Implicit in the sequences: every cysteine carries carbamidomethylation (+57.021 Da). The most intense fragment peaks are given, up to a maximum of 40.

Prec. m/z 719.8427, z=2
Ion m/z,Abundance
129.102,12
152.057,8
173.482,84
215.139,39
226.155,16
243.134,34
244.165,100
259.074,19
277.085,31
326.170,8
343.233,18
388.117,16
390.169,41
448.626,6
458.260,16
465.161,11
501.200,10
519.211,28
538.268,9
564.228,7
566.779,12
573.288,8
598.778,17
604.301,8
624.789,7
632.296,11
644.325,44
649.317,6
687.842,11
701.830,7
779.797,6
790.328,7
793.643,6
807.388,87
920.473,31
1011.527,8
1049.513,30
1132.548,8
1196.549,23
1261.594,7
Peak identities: 244.165 -> y2, 343.233 -> y3, 458.260 -> y4, 573.288 -> y5, 644.325 -> y6, 807.388 -> y7, 920.473 -> y8, 1049.513 -> y9, 1196.549 -> y10, 598.778 -> y10^2, 243.134 -> b2, 390.169 -> b3, 519.211 -> b4, 632.296 -> b5, 129.102 -> y1-H2O, 226.155 -> y2-H2O, 1132.548 -> y10-CH4SO, 566.779 -> y10-CH4SO^2, 1261.594 -> y11-CH4SO, 326.170 -> b3-CH4SO, 501.200 -> b4-H2O, 215.139 -> a2, 604.301 -> a5, 687.842 -> prec-CH4SO^2, 259.074 -> internal-EM[Oxidation]-H2O, 277.085 -> internal-EM[Oxidation], 465.161 -> internal-YADD
Candidate: IEM[Oxidation]ELYADDVPK
Chance of being right: 0.99
Close rivals: none
Formula: C63H99N13O23S
Calculated monoisotopic mass: 1437.6697 Da
Error: +0.8 ppm
Explained intensity: 79%
Bond coverage: 9 of 11
Stretches of unproven order: I1-E2, P11-K12

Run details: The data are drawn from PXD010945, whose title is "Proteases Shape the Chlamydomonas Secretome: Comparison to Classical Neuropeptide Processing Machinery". Sample: Chlamydomonas reinhardtii. Conditions of this sample: material: soluble secretome of mating gametes; extract: SDS-PAGE gel slice, tryptic digest. Protease: trypsin. Mass spectrometer: Orbitrap Fusion. Fragmentation method: HCD.